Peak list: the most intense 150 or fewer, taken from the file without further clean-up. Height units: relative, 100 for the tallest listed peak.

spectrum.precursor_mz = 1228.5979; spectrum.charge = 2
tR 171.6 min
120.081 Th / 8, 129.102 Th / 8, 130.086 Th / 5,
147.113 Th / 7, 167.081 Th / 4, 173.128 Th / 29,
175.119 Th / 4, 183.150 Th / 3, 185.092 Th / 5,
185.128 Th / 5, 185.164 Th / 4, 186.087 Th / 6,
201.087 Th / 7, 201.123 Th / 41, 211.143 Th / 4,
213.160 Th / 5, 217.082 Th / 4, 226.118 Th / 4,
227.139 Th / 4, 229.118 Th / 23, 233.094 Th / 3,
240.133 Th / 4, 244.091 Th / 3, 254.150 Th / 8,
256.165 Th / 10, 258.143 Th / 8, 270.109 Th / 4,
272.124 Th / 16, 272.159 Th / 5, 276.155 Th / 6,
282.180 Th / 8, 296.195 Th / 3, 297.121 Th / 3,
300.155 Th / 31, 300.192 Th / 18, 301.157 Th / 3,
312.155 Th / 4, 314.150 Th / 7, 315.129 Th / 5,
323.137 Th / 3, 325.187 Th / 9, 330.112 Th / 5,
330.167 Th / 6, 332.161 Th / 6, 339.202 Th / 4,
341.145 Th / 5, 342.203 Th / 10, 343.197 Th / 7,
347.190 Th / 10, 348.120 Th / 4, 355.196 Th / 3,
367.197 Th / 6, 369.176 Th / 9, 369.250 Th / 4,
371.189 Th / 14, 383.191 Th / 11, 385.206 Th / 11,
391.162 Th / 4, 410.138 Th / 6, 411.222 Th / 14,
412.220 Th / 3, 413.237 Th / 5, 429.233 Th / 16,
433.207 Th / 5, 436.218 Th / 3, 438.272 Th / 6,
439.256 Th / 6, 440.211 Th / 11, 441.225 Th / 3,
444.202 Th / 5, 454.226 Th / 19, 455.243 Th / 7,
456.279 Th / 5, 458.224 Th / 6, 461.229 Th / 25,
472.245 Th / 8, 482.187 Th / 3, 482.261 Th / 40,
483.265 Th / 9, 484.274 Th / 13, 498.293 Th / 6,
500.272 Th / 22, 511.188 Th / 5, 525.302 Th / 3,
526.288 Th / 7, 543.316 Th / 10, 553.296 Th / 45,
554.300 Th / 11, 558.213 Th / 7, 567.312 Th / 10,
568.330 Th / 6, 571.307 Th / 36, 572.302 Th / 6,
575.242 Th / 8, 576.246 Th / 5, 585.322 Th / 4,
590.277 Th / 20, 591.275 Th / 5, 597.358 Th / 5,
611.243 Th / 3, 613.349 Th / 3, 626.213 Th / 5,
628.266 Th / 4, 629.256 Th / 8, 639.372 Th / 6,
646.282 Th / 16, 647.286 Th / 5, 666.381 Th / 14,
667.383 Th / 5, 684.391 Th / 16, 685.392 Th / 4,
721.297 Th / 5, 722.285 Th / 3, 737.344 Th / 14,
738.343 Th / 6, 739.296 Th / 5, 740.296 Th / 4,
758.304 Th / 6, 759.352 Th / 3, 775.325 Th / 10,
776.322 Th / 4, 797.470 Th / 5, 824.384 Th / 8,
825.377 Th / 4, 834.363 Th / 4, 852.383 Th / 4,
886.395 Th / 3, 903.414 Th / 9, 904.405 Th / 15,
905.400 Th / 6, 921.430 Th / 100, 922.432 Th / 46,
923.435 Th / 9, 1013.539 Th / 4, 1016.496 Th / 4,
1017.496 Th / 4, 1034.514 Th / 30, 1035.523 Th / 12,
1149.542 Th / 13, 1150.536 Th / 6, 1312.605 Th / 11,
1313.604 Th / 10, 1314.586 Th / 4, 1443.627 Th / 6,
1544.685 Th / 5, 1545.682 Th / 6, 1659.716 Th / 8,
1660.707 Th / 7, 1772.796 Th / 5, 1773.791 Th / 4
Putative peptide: SIVEAALLDTMYDLPSFENAEK
Confidence: 99%
Modified residues: none; Calculated mass: 2455.1829 Da; Mass error: -0.7 ppm; Intensity explained: 75%; Bonds covered: 20 of 21; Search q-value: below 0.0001; Organism: Proteus mirabilis; Neutral mass: 2455.181 Da; Stretches of unproven order: S1-I2
Assigned peaks:
921.430 y8
922.432 y8 isotope
553.296 b6-H2O
201.123 b2
482.261 b5-H2O
571.307 b6
300.155 internal-VEA
1034.514 y9
173.128 a2
461.229 y4
229.118 internal-VE
500.272 b5
590.277 y5
300.192 b3
646.282 internal-PSFENA
429.233 b4
684.391 b7
272.124 internal-EAA
904.405 y8-NH3
666.381 b7-H2O
411.222 b4-H2O
737.344 y6
371.189 internal-VEAA
1149.542 y10
1035.523 y9 isotope
1312.605 y11
385.206 internal-EAAL
554.300 b6-H2O isotope
342.203 internal-IVE
256.165 internal-AAL
1313.604 y11 isotope
543.316 a6
347.190 y3
483.265 b5-H2O isotope
903.414 y8-H2O
923.435 y8 2nd isotope
575.242 internal-PSFEN
129.102 y1-H2O
1659.716 y14
120.081 imm F
282.180 b3-H2O
258.143 y2-H2O
824.384 y7
147.113 y1
201.087 internal-EA
314.150 internal-PSF-H2O
1660.707 y14 isotope
332.161 internal-PSF
330.167 y3-NH3
1545.682 y13 isotope
1150.536 y10 isotope
276.155 y2
738.343 y6 isotope
186.087 internal-NA
410.138 internal-MYD
185.128 internal-AL
444.202 y4-NH3
667.383 b7-H2O isotope
647.286 internal-PSFENA isotope
591.275 y5 isotope
130.086 y1-NH3
213.160 internal-IV
576.246 internal-PSFEN isotope
797.470 b8
1544.685 y13
413.237 internal-IVEA
185.092 internal-PS
1772.796 y15
315.129 internal-ENA
511.188 internal-DTMY
330.112 internal-DTM-H2O
1016.496 y9-H2O
348.120 internal-DTM
685.392 b7 isotope
167.081 internal-PS-H2O
217.082 internal-DT
1017.496 y9-H2O isotope
1773.791 y15 isotope
391.162 internal-FEN
185.164 internal-IV-CO
211.143 internal-LP
369.250 internal-AALL
1013.539 b10
297.121 internal-ENA-H2O
244.091 internal-EN
233.094 internal-TM
183.150 internal-LP-CO
301.157 internal-VEA isotope

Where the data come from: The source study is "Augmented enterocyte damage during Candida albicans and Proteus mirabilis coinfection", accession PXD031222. The study's record names Candida albicans and Proteus mirabilis HI4320. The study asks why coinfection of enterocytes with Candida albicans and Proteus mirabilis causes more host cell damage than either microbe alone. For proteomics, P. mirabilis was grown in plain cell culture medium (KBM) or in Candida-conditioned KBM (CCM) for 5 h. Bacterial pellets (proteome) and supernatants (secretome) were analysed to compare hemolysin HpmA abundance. Recorded for this sample: strain: HI4320; medium: KBM cell culture medium; treatment: none (unconditioned medium); time: 5 h. Protease for the digest: trypsin. Data acquired on Q Exactive HF.